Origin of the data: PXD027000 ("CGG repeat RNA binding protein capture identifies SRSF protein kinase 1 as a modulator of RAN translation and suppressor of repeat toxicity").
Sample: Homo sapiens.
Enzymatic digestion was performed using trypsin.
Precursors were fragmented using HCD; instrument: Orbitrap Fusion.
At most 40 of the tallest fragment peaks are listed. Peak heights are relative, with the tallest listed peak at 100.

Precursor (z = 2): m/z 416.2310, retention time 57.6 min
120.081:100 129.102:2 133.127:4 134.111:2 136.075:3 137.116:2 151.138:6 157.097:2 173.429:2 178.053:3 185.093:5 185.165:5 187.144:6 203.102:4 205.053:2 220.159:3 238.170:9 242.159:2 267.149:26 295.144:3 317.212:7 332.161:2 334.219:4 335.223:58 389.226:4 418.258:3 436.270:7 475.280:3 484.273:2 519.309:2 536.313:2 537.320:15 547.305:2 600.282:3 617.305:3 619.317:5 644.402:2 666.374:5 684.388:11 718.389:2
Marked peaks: y(1) = 151.138; y(2) = 238.170; y(3) = 335.223; y(4) = 436.270; y(5) = 537.320; y(6) = 684.388; b(2) = 295.144; y(1)-H2O = 133.127; y(1)-NH3 = 134.111; y(2)-H2O = 220.159; y(3)-H2O = 317.212; y(4)-H2O = 418.258; y(5)-H2O = 519.309; y(6)-H2O = 666.374; a(2) = 267.149; int(PS-CO) = 157.097; int(PS) = 185.093; int(TT) = 203.102; imm F = 120.081
Peptide call: FFTTPSK[Label:2H(4)] (confidence 99%)
PTMs: a SILAC label on K7; Molecular formula: C40H54[2H]4N8O11; Calculated mass: 830.4476 Da; Precursor mass error: -0.2 ppm; Intensity explained: 82%; Neutral mass: 830.447 Da